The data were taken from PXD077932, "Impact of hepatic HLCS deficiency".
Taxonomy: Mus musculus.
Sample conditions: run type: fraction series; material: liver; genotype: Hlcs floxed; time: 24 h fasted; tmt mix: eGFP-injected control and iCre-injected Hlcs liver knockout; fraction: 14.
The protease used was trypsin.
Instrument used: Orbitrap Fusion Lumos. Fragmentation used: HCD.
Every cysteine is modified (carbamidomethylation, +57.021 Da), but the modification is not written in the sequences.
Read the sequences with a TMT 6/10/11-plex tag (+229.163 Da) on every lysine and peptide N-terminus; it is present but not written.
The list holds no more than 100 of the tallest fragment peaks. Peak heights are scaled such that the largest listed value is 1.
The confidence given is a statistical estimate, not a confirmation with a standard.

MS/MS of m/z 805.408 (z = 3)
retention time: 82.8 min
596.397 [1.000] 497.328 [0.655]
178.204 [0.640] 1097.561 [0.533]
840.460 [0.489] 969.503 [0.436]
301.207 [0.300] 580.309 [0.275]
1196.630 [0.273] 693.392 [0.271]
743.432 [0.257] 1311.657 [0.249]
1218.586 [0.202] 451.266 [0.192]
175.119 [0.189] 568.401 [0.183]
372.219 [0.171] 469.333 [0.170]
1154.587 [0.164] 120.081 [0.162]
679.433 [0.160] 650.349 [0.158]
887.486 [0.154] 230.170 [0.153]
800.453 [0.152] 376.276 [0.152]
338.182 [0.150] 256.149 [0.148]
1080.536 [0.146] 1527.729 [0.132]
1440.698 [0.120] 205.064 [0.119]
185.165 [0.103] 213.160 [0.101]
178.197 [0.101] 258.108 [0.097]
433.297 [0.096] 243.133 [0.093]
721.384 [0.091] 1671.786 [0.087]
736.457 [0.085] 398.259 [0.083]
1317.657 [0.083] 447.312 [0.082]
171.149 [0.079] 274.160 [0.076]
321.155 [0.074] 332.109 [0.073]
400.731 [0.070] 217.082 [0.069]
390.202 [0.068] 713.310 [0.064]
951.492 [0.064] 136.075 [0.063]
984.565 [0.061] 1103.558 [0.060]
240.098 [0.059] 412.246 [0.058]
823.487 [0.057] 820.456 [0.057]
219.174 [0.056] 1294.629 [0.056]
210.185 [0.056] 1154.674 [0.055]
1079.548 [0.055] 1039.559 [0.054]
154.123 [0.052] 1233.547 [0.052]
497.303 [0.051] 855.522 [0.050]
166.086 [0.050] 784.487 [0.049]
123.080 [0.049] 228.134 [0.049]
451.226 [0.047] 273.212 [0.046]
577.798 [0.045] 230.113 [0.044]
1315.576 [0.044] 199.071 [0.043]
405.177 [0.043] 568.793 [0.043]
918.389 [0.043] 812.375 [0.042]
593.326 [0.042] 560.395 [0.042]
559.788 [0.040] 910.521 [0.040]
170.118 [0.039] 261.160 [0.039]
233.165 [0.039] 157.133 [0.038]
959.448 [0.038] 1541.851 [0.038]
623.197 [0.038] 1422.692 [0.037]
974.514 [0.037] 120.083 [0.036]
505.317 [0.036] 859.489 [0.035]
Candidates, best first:
1. APVVM(ox)GSSEDVQEFLEIYR 99%
Mods: oxidation on M5; Calculated mass: 2413.2038 Da; Share of listed intensity explained: 72%; Bond coverage: 18 of 18; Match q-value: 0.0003; Protein's organism: Mus musculus
Annotated peaks: 120.08 = Imm-F; 136.08 = Imm-Y; 175.12 = y1; 199.07 = SE-H2O internal; 205.06 = M(ox)G internal; 217.08 = SE internal; 228.13 = VQ internal; 230.11 = QE-CO internal; 230.17 = whole tag; 233.17 = FL-CO internal; 240.10 = QE-H2O internal; 243.13 = LE internal; 258.11 = QE internal; 261.16 = FL internal; 273.21 = a1; 301.21 = b1; 321.16 = y2-NH3; 332.11 = SED internal; 338.18 = y2; 390.20 = EFL internal; 398.26 = b2; 405.18 = QEF internal; 451.27 = y3; 469.33 = a3; 497.33 = b3; 568.40 = a4; 580.31 = y4; 596.40 = b4; 679.43 = b5-CH4SO; 693.39 = y5; 736.46 = b6-CH4SO; 743.43 = b5; 800.45 = b6; 823.49 = b7-CH4SO; 840.46 = y6; 859.49 = a7; 887.49 = b7; 910.52 = b8-CH4SO; 951.49 = y7-H2O; 959.45 = y16++; 969.50 = y7; 974.51 = b8; 1039.56 = b9-CH4SO; 1079.55 = y8-H2O; 1080.54 = y8-NH3; 1097.56 = y8; 1103.56 = b9; 1154.59 = b10-CH4SO; 1196.63 = y9; 1218.59 = b10; 1294.63 = y10-NH3; 1311.66 = y10; 1317.66 = b11; 1422.69 = y11-H2O; 1440.70 = y11; 1527.73 = y12; 1671.79 = y14